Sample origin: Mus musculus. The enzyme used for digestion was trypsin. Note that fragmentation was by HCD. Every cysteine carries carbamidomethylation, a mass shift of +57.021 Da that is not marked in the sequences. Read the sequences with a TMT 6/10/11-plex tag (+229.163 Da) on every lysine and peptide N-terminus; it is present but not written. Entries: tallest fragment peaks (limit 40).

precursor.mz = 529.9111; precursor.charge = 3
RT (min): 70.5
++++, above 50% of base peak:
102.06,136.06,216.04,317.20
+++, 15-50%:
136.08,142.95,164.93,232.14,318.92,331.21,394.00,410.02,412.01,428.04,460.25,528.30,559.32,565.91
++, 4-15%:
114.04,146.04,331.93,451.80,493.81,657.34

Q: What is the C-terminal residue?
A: R = arginine.

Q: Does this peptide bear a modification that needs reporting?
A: Yes, it is modified: phosphorylation on Y6.

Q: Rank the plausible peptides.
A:
#1 SPNEEY[+79.9663]VEVGR | confident, 99%

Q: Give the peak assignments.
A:
  102.06 E immonium
  216.04 Y(ph) immonium
  317.20 b1
  460.25 y4
  232.14 y2
  528.30 b3
  331.21 y3
  136.08 Y immonium
  559.32 y5
  657.34 b4